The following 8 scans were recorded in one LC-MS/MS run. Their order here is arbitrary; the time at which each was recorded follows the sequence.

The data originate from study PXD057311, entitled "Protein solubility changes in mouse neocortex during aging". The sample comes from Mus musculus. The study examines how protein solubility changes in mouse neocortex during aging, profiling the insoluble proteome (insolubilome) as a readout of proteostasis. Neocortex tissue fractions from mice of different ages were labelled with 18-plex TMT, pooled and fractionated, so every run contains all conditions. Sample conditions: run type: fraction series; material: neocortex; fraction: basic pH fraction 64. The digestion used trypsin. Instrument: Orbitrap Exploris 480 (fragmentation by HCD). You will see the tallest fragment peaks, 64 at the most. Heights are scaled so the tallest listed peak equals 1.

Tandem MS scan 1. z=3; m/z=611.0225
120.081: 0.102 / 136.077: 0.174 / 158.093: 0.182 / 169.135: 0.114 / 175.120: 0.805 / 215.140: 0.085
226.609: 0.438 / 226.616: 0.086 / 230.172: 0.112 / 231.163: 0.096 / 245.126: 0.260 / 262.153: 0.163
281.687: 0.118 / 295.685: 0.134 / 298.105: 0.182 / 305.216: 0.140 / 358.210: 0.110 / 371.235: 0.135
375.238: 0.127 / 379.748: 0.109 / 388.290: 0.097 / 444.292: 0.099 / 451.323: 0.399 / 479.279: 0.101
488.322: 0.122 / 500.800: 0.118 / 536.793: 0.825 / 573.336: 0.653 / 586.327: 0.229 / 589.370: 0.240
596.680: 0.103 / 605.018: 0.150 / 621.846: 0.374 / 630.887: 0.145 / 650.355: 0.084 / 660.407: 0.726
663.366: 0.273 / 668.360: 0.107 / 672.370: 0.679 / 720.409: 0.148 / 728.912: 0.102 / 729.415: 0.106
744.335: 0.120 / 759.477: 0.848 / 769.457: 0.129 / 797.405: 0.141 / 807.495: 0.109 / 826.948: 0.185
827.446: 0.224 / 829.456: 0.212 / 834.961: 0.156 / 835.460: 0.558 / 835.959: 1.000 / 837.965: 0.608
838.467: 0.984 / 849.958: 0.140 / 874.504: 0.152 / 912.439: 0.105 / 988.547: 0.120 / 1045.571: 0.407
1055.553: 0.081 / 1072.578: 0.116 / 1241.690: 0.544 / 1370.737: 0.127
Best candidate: [TMTpro]-REPVGNDVATILSR 0.99
Annotated peaks: y7 = 759.477, b7++ = 536.793, y1 = 175.120, y6 = 660.407, b10++ = 672.370, b2-NH3 = 573.336, y12 = 1241.690, y10 = 1045.571, b9++ = 621.846, b10-H2O++ = 663.366, y2-NH3 = 245.126, y5 = 589.370, b8++ = 586.327, y1-NH3 = 158.093, y2 = 262.153, y8 = 874.504, parent-H2O+++ = 605.018, cleaved tag = 305.216, y7-H2O++ = 371.235, b2++ = 295.685, b4-NH3 = 769.457, y13 = 1370.737, y3 = 375.238, y4 = 488.322, y9 = 988.547, b7 = 1072.578, y3-NH3 = 358.210, b11++ 13C = 729.415, b11++ = 728.912, b6++ = 479.279, b1++ = 231.163, int TI = 215.140, b7-NH3 = 1055.553
Retention time: 75.6 min

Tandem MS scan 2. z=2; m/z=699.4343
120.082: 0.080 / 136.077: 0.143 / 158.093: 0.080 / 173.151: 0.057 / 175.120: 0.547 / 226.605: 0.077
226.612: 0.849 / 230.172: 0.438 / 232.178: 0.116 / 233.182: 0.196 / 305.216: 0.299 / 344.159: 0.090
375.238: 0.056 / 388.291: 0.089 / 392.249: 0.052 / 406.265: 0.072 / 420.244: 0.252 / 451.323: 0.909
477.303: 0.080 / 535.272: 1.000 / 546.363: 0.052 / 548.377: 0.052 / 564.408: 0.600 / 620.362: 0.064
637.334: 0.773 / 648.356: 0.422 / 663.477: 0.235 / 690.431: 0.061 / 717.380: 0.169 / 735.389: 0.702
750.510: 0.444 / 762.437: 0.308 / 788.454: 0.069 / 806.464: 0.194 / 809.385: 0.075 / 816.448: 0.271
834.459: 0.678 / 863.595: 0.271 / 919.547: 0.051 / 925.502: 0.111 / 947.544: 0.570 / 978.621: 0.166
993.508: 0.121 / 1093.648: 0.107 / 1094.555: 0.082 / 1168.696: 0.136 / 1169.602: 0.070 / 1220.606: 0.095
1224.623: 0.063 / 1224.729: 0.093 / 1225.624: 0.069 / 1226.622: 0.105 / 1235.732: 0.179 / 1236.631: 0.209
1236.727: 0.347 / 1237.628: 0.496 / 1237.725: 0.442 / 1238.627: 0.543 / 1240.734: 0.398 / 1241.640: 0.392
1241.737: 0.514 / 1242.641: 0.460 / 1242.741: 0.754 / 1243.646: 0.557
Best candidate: [TMTpro]-DDISVIK[TMTpro] 0.99
Annotated peaks: b2 = 535.272, y1 = 451.323, b4 = 735.389, b5 = 834.459, y2 = 564.408, b6 = 947.544, y4 = 750.510, b3 = 648.356, cleaved tag = 305.216, y5 = 863.595, b5-H2O = 816.448, b1 = 420.244, y3 = 663.477, a5 = 806.464, b4-H2O = 717.380, y6 = 978.621, a3 = 620.362, parent-H2O++ = 690.431, a1 = 392.249, a6 = 919.547
Retention time: 79.7 min

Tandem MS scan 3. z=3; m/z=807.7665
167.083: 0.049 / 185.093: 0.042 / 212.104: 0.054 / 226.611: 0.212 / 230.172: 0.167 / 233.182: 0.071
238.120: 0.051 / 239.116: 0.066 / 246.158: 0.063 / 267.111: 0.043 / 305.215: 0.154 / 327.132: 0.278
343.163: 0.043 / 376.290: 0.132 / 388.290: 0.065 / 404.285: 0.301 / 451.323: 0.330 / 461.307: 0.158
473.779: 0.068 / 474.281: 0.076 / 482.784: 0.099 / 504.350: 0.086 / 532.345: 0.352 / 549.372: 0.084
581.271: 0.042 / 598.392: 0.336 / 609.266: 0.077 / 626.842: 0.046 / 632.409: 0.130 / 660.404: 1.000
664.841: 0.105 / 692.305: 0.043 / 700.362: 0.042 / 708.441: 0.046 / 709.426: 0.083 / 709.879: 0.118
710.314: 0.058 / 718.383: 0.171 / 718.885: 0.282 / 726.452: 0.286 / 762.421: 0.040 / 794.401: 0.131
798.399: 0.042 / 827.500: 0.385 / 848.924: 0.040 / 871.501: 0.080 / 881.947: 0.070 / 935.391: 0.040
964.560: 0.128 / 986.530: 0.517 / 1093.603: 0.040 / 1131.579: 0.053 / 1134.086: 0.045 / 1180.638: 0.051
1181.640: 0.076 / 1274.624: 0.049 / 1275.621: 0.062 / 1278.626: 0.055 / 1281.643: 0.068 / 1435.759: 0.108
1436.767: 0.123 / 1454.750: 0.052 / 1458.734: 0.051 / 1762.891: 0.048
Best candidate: [TMTpro]-VGAQPNDPSASEHTQFK[TMTpro] 0.99
Annotated peaks: b4 = 660.404, b7 = 986.530, y4 = 827.500, b3 = 532.345, y2 = 598.392, y1 = 451.323, b1 = 404.285, y3 = 726.452, y10++ 13C = 718.885, int PND = 327.132, y10++ = 718.383, b2 = 461.307, cleaved tag = 305.215, a1 = 376.290, a4 = 632.409, y5 = 964.560, y10 13C = 1436.767, y10 = 1435.759, y5++ = 482.784, a3 = 504.350, y3-NH3 = 709.426, b6 = 871.501, int PSASEH = 609.266, y5-H2O++ 13C = 474.281, y5-H2O++ = 473.779, int HT = 239.116, int PN = 212.104, y7 = 1180.638, int PS-H2O = 167.083, y3-H2O = 708.441, int EH = 267.111, int PSAS = 343.163, int PS = 185.093, y6 = 1093.603
Retention time: 54.0 min

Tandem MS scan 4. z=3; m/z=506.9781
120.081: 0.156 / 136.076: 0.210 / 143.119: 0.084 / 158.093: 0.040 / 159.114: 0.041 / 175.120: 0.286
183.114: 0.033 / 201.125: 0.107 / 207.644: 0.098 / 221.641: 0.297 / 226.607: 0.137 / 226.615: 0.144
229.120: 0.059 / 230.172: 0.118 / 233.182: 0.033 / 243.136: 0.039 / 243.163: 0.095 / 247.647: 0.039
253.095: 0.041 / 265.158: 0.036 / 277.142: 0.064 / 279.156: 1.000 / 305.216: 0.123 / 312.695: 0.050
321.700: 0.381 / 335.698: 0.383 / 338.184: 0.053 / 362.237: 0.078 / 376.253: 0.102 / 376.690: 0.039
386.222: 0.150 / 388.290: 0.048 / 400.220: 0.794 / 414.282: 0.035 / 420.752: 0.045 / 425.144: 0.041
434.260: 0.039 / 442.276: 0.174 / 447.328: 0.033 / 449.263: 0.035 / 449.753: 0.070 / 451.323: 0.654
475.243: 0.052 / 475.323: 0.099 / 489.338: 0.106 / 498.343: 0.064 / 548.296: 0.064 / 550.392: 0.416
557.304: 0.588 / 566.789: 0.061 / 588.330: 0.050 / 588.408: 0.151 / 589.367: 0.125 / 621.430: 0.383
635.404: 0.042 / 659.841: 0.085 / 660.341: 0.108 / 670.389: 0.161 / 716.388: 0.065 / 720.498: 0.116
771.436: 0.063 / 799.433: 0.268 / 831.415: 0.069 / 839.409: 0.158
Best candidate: [TMTpro]-HDLEVAVK[TMTpro] 0.99
Annotated peaks: b2++ = 279.156, b4++ = 400.220, y1 = 451.323, b2 = 557.304, y2 = 550.392, y3 = 621.430, b3++ = 335.698, b1++ = 221.641, b4 = 799.433, b1 = 442.276, b3 = 670.389, cleaved tag = 305.216, y4 = 720.498, int DL-CO = 201.125, b5++ = 449.753, a4 = 771.436, int DL = 229.120, int LE = 243.136, a1 = 414.282
Retention time: 55.3 min

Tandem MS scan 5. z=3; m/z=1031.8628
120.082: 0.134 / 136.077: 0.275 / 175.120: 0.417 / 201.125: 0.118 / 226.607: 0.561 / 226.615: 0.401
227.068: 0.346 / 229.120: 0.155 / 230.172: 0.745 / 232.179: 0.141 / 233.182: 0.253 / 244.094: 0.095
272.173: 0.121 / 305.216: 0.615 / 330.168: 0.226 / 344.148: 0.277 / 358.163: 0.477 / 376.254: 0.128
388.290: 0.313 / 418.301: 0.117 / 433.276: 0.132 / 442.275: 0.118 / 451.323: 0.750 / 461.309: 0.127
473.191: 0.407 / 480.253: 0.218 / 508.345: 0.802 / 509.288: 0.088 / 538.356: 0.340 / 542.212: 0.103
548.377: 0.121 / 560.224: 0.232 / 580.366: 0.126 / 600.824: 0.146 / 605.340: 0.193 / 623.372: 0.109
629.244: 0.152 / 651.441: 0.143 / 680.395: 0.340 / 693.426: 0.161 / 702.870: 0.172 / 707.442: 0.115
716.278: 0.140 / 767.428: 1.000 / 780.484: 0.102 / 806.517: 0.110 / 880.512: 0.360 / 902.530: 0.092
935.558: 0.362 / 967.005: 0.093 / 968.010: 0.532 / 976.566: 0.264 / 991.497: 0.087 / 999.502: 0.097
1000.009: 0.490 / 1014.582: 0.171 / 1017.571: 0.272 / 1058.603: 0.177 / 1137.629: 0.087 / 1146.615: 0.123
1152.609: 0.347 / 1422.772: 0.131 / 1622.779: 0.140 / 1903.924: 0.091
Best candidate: [Acetyl]-SDLDSSSSSAYPK[TMTpro]YLEHLSGDGK[TMTpro] 0.99
Annotated peaks: y5 = 767.428, y2 = 508.345, y1 = 451.323, cleaved tag = 305.216, b3 = 358.163, b4 = 473.191, int PK[TMTpro]YLE = 935.558, y6 = 880.512, b2-H2O = 227.068, y4 = 680.395, int DLD = 344.148, imm(Y) = 136.077, y7 = 1017.571, y12++ = 976.566, b5 = 560.224, a3 = 330.168, int YPK[TMTpro] = 693.426, int DL = 229.120, b6-H2O = 629.244, b7-H2O = 716.278, y10 = 1422.772, y8 = 1146.615, int LS = 201.125, int PK[TMTpro]YL = 806.517, y3 = 623.372, b5-H2O = 542.212, y7++ = 509.288
Retention time: 90.0 min

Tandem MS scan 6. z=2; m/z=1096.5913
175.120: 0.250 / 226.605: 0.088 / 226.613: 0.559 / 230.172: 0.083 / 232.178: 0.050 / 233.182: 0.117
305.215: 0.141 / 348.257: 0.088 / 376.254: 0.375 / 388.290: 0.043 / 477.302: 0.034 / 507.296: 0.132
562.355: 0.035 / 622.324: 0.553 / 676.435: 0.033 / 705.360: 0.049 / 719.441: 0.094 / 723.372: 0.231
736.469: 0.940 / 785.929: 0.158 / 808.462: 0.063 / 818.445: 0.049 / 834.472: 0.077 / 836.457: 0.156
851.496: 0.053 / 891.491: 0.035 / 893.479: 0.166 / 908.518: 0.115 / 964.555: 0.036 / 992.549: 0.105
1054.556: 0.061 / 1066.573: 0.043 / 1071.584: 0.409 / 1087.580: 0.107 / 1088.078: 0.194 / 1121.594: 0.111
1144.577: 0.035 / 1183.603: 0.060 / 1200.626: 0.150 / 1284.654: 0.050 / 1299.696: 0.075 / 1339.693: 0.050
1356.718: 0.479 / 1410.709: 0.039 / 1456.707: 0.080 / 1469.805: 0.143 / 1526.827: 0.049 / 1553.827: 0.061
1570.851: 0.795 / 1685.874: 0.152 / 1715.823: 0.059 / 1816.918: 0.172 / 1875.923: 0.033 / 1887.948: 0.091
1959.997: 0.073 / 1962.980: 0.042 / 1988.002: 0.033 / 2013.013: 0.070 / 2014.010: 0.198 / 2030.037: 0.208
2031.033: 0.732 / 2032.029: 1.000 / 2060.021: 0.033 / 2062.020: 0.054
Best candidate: [TMTpro]-AMDTLGVEYGDK[TMTpro]ER 0.99
Annotated peaks: y3 = 736.469, y11 = 1570.851, b3 = 622.324, y9 = 1356.718, y6 = 1071.584, b1 = 376.254, y1 = 175.120, b4 = 723.372, parent-NH3++ = 1088.078, y13 = 1816.918, b6 = 893.479, y11++ = 785.929, b5 = 836.457, y12 = 1685.874, y7 = 1200.626, y10 = 1469.805, cleaved tag = 305.215, b2 = 507.296, y5 = 908.518, b8 = 1121.594, parent-H2O++ = 1087.580, b7 = 992.549, y3-NH3 = 719.441, a1 = 348.257, b11 = 1456.707, y4-NH3 = 834.472, y8 = 1299.696, a5 = 808.462, y6-NH3 = 1054.556, y11-NH3 = 1553.827, y7-NH3 = 1183.603, y4 = 851.496, b9 = 1284.654, y9-NH3 = 1339.693, b4-H2O = 705.360, b5-H2O = 818.445, a7 = 964.555, int K[TMTpro]E = 562.355, y5-NH3 = 891.491
Retention time: 75.9 min

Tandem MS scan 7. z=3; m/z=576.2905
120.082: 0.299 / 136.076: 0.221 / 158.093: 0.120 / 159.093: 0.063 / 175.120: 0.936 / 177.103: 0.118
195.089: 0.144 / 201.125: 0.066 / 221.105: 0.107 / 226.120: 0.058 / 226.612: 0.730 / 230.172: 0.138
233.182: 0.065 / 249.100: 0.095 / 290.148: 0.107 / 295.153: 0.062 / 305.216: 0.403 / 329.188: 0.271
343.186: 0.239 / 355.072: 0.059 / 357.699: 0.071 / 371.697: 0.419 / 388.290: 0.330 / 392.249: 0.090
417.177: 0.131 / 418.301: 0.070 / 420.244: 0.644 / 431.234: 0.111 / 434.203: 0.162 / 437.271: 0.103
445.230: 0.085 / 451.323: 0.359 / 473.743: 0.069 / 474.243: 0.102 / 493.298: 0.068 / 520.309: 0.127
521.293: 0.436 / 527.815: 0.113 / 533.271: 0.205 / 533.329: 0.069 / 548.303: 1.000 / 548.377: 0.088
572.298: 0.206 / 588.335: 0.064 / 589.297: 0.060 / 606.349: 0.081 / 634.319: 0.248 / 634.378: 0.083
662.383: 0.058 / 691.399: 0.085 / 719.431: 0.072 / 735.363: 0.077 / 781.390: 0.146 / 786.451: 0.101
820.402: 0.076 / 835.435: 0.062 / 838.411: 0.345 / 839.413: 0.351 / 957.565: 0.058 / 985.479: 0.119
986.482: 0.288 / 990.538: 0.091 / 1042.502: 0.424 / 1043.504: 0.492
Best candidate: [TMTpro]-DQHGFGFTVSGDR 0.99
Annotated peaks: b2 = 548.303, y1 = 175.120, b1 = 420.244, y10 13C = 1043.504, y10 = 1042.502, b4++ = 371.697, cleaved tag = 305.216, y8 13C = 839.413, y8 = 838.411, imm(F) = 120.082, y6 = 634.319, b3++ = 343.186, y5 = 533.271, y4 = 434.203, y7 = 781.390, int HG = 195.089, y4-NH3 = 417.177, a2 = 520.309, y1-NH3 = 158.093, y9 = 985.479, y2 = 290.148, a1 = 392.249, b5++ = 445.230, y8-H2O = 820.402, b6++ = 473.743, int TV = 201.125
Retention time: 54.5 min

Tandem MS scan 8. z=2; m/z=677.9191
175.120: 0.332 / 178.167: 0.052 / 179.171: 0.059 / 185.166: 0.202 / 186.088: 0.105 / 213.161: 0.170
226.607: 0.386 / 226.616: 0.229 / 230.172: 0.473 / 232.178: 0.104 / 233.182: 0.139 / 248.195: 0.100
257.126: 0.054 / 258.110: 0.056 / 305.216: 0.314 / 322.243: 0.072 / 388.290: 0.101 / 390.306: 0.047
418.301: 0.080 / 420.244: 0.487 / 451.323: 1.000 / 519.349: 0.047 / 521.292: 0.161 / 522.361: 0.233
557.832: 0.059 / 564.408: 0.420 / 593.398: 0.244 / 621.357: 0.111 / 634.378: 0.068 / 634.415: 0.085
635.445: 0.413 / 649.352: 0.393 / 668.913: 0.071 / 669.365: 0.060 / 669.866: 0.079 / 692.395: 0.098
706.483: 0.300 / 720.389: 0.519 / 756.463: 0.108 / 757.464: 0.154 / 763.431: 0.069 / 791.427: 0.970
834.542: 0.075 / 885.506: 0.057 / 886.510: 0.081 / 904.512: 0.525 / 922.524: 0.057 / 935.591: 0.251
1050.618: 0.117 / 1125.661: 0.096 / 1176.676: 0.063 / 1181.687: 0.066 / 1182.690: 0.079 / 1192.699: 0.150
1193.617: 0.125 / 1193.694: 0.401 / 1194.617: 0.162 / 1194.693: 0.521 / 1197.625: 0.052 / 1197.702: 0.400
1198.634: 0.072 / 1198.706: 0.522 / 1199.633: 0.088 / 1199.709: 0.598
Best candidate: [TMTpro]-DTQAAIK[TMTpro] 0.99
Annotated peaks: y1 = 451.323, b5 = 791.427, b6 = 904.512, b4 = 720.389, b1 = 420.244, y2 = 564.408, y3 = 635.445, b3 = 649.352, cleaved tag = 305.216, y4 = 706.483, y6 = 935.591, b2 = 521.292, a3 = 621.357, a4 = 692.395, b6-H2O = 886.510, y5 = 834.542, parent-H2O++ = 668.913, a5 = 763.431
Retention time: 40.0 min